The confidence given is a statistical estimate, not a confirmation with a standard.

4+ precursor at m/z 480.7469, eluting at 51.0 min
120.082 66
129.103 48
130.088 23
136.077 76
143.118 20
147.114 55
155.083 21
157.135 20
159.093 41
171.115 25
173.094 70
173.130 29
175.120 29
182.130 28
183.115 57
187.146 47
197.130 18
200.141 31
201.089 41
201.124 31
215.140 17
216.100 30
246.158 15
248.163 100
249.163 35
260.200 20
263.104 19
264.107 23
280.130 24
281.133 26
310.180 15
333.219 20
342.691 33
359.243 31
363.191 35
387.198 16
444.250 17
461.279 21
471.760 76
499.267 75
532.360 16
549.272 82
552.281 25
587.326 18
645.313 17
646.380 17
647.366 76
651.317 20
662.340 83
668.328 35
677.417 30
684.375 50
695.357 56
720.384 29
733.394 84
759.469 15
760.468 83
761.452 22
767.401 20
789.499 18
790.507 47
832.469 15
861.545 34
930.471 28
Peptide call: QRVDYISQYVDDKYK - 0.90
Mods: none
Formula: C86H130N22O28
Matched intensity: 16%
Bonds covered: 6 of 14
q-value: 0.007
Stretches of unproven order: Q1-D4, Y5-Q8, D11-K13
Interpreted peaks:
120.082 66 unassigned
129.103 48 y1-H2O
130.088 23 y1-NH3
136.077 76 imm(Y)
143.118 20 unassigned
147.114 55 y1
155.083 21 unassigned
157.135 20 unassigned
159.093 41 unassigned
171.115 25 unassigned
173.094 70 unassigned
173.130 29 unassigned
175.120 29 unassigned
182.130 28 unassigned
183.115 57 unassigned
187.146 47 unassigned
197.130 18 unassigned
200.141 31 unassigned
201.089 41 unassigned
201.124 31 unassigned
215.140 17 unassigned
216.100 30 unassigned
246.158 15 unassigned
248.163 100 unassigned
249.163 35 unassigned
260.200 20 unassigned
263.104 19 unassigned
264.107 23 unassigned
280.130 24 unassigned
281.133 26 unassigned
310.180 15 y2
333.219 20 unassigned
342.691 33 unassigned
359.243 31 unassigned
363.191 35 unassigned
387.198 16 unassigned
444.250 17 unassigned
461.279 21 unassigned
471.760 76 unassigned
499.267 75 b4
532.360 16 unassigned
549.272 82 unassigned
552.281 25 unassigned
587.326 18 unassigned
645.313 17 unassigned
646.380 17 unassigned
647.366 76 unassigned
651.317 20 unassigned
662.340 83 unassigned
668.328 35 y5
677.417 30 unassigned
684.375 50 unassigned
695.357 56 unassigned
720.384 29 unassigned
733.394 84 unassigned
759.469 15 unassigned
760.468 83 unassigned
761.452 22 unassigned
767.401 20 y6
789.499 18 unassigned
790.507 47 unassigned
832.469 15 unassigned
861.545 34 unassigned
930.471 28 y7

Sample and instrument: Proteins were proteolysed with trypsin. Data were collected with HCD fragmentation on Orbitrap Fusion Lumos.